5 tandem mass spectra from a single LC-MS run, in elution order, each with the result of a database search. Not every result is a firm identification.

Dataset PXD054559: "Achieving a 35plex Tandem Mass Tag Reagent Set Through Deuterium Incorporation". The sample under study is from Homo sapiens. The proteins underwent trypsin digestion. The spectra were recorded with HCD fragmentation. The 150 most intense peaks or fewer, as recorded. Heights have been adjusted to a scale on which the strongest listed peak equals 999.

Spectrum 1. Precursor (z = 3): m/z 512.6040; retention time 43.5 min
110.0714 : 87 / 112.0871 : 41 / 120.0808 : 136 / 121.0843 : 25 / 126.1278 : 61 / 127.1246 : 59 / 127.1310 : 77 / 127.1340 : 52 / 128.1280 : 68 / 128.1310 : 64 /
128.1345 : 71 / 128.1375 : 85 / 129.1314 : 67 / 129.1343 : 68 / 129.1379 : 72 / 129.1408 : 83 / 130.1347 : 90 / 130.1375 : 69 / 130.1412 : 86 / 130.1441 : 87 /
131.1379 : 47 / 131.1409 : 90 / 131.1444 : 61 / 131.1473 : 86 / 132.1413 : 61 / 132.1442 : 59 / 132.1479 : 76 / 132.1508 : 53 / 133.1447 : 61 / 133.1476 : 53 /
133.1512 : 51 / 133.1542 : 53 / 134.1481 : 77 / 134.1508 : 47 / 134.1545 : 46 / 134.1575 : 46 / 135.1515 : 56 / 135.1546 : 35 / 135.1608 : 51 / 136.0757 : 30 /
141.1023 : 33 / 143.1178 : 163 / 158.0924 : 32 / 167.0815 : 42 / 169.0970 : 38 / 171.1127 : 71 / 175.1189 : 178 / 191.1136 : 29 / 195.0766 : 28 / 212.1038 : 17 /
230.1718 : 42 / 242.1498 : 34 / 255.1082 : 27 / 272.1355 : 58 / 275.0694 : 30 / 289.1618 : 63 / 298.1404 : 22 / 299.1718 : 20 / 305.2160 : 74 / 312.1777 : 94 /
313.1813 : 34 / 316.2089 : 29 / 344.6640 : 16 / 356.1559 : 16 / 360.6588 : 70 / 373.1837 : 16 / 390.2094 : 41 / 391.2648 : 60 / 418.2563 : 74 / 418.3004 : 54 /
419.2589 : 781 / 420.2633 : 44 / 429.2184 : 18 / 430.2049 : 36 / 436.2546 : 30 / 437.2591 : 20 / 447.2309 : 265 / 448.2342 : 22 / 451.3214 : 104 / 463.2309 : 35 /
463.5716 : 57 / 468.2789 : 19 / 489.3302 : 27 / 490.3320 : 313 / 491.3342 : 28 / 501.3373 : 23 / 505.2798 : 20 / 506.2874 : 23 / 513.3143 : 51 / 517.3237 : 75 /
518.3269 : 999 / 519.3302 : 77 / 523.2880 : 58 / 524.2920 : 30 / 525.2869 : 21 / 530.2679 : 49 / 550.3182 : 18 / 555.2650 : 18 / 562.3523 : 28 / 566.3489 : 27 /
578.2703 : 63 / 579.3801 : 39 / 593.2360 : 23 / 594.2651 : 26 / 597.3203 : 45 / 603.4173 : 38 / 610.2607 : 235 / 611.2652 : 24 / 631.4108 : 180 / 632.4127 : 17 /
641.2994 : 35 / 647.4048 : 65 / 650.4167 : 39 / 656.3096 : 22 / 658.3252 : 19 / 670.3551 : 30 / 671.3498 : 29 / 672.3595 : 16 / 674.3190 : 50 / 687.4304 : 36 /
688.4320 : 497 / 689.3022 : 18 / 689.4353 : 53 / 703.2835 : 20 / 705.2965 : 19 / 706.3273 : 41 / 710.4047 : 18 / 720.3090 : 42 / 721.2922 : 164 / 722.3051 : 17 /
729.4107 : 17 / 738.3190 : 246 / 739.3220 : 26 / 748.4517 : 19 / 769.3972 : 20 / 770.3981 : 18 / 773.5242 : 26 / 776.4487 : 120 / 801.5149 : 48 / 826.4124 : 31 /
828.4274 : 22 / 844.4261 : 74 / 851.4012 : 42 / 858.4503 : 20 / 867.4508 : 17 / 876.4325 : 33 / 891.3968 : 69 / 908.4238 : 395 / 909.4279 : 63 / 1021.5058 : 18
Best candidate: not identified

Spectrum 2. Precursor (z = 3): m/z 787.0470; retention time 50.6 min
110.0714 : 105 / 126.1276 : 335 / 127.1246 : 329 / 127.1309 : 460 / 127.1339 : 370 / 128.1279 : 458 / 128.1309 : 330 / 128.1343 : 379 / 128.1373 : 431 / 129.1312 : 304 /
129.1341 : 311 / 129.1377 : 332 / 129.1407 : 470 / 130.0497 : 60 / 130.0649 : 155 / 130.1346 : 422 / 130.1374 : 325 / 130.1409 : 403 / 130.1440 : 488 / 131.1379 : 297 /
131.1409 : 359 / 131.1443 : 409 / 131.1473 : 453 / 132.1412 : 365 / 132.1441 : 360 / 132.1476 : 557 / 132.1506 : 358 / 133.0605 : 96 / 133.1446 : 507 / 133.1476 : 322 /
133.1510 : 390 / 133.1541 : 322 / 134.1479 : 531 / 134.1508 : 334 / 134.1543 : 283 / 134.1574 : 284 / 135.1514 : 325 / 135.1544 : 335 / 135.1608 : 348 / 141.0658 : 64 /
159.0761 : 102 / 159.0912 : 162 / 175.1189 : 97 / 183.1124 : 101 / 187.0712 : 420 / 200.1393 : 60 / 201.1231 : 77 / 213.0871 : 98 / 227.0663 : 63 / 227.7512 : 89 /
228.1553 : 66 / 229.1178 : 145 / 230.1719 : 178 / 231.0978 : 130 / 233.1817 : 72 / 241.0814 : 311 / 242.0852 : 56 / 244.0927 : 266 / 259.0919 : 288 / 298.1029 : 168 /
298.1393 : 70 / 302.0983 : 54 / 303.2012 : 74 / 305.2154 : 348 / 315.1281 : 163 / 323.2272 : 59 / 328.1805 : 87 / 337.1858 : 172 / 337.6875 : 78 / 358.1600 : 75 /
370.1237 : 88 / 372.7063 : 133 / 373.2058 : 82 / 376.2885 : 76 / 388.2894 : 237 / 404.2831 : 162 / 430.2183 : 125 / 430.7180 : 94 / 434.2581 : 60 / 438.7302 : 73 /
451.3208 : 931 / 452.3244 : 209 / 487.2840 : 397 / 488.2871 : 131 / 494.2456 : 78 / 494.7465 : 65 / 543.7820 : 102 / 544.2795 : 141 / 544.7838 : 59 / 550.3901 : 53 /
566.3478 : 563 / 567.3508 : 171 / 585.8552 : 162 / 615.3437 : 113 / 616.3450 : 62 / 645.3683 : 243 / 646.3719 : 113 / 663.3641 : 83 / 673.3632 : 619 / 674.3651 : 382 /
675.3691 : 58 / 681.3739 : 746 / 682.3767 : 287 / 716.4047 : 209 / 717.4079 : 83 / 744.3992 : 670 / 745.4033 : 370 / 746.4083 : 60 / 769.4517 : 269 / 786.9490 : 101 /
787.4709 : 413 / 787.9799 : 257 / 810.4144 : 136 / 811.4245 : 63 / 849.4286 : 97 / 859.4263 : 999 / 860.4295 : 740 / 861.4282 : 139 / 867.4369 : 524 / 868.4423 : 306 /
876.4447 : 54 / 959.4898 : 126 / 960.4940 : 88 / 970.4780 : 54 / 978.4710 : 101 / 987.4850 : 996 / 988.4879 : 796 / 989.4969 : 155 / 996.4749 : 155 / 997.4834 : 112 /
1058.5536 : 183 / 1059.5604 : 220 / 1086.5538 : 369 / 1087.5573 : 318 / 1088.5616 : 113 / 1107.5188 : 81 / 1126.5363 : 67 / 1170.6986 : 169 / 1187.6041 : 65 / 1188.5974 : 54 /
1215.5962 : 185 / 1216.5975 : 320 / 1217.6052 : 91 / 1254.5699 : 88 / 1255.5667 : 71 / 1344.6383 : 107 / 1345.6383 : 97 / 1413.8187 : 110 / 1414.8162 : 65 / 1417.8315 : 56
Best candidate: none found

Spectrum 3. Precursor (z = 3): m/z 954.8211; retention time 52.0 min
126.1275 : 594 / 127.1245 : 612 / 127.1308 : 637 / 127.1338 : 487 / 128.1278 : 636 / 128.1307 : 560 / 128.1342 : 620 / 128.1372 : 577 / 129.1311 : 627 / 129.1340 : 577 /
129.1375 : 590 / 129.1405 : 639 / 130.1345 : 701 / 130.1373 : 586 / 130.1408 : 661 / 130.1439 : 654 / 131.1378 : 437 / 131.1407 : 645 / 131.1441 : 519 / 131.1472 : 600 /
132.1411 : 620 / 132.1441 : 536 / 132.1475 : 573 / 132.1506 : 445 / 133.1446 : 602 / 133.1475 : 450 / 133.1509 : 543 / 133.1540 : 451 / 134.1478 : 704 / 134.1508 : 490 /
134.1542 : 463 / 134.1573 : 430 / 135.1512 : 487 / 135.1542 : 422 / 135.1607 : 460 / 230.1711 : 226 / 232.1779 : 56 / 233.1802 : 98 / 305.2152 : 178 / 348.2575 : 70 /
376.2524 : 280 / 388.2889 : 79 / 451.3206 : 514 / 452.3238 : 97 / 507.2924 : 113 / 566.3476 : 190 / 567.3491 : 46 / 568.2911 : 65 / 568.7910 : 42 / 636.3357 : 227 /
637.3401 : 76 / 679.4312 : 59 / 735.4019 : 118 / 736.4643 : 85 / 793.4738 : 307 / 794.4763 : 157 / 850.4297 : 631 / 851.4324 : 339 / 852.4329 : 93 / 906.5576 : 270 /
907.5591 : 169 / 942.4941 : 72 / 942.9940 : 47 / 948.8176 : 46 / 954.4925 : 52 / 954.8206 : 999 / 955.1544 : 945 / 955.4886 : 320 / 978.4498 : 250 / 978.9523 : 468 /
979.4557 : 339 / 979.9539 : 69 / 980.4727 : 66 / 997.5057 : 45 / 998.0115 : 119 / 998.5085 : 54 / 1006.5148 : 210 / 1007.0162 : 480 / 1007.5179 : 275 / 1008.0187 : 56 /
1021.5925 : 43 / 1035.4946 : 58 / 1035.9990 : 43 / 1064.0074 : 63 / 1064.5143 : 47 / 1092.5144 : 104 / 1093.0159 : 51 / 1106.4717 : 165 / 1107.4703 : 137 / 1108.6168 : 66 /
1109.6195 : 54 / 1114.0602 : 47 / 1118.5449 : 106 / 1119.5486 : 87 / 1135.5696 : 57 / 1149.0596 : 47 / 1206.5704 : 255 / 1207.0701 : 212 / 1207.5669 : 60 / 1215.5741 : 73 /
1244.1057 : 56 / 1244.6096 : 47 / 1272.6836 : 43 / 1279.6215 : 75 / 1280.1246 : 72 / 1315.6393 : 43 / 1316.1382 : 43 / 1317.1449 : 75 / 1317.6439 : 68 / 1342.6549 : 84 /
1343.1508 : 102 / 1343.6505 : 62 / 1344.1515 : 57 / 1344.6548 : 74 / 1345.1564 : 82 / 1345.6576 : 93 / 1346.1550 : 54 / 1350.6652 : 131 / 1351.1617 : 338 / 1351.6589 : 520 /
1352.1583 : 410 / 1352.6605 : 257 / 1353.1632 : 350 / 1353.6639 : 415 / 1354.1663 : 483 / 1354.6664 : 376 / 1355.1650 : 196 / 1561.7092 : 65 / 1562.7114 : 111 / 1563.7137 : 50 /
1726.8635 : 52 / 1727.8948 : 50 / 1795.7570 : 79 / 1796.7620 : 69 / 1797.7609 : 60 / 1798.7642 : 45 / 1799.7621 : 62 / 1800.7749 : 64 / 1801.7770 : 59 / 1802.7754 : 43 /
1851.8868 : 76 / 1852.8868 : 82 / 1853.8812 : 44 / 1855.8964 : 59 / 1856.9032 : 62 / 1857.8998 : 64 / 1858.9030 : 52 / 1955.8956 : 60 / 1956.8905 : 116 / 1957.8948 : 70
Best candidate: unidentified

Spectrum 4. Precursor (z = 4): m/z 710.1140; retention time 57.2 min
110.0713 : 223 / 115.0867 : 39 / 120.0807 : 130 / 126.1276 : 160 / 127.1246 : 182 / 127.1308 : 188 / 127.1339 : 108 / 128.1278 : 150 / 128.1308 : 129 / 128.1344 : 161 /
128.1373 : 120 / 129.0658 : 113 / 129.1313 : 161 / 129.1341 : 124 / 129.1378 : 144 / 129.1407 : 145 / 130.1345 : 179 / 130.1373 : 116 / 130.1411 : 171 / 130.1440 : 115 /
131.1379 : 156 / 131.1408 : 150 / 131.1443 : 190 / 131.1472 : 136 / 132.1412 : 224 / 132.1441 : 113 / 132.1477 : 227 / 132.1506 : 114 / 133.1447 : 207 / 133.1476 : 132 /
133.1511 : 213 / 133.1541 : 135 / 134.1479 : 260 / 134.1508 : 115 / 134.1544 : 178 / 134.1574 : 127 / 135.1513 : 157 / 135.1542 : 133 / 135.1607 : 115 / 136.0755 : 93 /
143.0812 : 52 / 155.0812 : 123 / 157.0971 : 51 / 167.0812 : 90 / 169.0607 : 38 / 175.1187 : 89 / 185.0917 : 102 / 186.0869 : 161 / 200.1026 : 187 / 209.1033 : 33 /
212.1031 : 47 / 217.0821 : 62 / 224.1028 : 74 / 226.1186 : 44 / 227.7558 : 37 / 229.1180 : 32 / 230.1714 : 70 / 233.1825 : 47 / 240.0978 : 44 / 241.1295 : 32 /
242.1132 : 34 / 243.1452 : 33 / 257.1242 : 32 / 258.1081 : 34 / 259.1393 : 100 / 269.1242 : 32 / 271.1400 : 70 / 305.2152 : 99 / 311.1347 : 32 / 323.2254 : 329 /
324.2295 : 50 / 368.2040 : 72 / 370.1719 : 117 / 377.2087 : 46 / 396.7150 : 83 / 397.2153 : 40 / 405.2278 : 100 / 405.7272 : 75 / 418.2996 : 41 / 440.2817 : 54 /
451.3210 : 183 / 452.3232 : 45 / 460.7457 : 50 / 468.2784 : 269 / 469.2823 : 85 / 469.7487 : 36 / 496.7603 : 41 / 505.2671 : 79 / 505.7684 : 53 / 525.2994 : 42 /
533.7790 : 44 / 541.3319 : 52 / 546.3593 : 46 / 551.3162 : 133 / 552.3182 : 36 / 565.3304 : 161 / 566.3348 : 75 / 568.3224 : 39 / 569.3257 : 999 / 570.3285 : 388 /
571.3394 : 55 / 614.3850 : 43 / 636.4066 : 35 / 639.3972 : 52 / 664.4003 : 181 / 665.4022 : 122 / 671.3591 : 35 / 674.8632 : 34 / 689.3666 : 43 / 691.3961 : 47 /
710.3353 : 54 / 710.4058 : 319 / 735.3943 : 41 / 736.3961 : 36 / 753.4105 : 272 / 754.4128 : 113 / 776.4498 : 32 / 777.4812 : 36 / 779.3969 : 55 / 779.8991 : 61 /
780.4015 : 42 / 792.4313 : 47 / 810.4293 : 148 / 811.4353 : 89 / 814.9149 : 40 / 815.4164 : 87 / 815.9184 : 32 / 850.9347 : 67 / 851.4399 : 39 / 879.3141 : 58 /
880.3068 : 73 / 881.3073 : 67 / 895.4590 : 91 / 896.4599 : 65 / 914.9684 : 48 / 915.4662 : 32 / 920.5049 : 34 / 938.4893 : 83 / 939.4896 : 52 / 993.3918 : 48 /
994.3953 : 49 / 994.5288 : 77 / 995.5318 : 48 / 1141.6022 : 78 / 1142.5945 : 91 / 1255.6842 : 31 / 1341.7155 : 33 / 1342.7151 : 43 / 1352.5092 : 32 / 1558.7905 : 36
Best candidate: no confident match

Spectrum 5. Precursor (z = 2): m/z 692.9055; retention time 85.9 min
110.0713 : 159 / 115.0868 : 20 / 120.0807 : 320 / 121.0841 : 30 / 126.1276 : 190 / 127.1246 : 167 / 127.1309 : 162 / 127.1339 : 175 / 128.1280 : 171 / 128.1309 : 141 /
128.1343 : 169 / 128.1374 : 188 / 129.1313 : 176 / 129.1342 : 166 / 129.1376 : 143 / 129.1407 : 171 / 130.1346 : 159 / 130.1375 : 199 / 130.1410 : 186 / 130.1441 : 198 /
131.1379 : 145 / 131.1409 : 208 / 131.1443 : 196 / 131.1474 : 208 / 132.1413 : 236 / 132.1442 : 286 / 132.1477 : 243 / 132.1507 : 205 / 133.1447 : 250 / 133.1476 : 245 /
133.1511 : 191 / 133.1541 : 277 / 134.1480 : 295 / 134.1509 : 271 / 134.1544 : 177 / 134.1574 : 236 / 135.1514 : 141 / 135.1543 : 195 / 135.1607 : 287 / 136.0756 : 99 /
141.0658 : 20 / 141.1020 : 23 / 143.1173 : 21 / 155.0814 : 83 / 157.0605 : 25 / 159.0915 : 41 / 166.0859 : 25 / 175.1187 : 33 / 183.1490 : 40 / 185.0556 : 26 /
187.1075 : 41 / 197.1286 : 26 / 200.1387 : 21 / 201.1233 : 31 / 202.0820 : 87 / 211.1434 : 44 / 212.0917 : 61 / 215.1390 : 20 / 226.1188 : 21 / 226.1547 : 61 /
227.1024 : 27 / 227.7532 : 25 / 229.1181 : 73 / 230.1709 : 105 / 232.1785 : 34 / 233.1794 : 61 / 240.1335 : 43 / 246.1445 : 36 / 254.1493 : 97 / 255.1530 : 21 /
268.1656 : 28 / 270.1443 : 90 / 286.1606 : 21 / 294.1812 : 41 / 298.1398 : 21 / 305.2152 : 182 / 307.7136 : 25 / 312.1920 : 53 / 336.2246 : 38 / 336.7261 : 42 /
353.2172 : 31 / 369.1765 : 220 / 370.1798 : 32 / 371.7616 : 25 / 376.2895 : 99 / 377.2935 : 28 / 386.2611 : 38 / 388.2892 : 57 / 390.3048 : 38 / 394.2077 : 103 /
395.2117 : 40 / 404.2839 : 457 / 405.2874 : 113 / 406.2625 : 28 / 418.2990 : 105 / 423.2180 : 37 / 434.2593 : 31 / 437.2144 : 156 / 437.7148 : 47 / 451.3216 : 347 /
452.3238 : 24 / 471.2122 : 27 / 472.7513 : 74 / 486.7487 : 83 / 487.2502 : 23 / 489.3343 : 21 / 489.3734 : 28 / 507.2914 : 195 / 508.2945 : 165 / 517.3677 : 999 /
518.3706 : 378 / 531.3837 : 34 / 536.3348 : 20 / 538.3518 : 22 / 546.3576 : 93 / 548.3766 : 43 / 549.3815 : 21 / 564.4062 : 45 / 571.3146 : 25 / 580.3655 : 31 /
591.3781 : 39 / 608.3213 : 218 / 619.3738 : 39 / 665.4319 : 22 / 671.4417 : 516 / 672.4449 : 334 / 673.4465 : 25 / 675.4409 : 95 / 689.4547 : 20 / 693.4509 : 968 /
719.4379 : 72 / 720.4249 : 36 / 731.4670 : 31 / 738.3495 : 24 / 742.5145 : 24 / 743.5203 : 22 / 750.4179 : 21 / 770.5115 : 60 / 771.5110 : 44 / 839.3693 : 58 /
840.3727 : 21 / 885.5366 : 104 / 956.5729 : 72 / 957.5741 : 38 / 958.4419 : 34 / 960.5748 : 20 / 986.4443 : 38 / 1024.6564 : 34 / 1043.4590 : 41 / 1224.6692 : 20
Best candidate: no confident match